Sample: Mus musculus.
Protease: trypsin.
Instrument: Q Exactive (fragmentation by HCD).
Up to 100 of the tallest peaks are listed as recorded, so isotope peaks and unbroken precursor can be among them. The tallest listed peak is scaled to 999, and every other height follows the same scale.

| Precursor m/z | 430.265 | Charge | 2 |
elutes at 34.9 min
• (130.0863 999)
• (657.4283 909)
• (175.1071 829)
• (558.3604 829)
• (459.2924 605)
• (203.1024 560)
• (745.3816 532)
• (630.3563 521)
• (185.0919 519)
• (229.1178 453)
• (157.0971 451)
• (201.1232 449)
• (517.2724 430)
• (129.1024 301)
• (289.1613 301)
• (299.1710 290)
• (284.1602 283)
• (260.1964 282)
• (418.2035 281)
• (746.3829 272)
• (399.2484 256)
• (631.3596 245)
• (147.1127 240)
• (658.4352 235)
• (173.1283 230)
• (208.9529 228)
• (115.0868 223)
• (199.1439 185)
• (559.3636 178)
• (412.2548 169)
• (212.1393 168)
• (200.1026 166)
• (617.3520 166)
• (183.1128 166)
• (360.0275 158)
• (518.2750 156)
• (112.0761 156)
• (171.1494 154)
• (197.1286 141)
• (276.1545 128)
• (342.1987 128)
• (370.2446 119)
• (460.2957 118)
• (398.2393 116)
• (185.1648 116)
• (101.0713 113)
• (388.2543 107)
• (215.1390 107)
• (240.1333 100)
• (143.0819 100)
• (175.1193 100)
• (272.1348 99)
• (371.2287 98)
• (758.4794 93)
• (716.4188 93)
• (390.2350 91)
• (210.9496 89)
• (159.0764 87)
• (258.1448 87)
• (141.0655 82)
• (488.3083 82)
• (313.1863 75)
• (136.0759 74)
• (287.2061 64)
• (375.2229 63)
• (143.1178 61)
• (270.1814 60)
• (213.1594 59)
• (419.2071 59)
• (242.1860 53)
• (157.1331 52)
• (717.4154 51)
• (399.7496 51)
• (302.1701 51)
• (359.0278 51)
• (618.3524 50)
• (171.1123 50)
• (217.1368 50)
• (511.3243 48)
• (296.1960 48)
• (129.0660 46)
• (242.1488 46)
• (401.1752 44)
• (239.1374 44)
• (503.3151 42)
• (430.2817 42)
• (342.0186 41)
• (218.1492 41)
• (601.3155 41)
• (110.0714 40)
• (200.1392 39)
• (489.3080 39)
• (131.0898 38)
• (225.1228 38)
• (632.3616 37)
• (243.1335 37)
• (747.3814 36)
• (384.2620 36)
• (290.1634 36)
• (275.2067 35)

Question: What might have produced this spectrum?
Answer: TTVVAQLK
Chance of being right: 99%
Next best: none

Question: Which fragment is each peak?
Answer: 101.0713 immonium Q; 129.1024 y1-H2O; 130.0863 y1-NH3; 131.0898 y1-NH3 iso1; 147.1127 y1; 175.1071 a2; 185.0919 b2-H2O; 203.1024 b2; 242.1860 y2-H2O; 260.1964 y2; 270.1814 internal VVA; 284.1602 b3-H2O; 299.1710 internal VAQ; 302.1701 b3; 313.1863 internal AQL; 370.2446 y3-H2O; 371.2287 y3-NH3; 388.2543 y3; 398.2393 internal VVAQ; 412.2548 internal VAQL; 459.2924 y4; 460.2957 y4 iso1; 558.3604 y5; 559.3636 y5 iso1; 657.4283 y6; 658.4352 y6 iso1; 758.4794 y7

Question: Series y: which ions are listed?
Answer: y1, y2, y3, y4, y5, y6 and y7.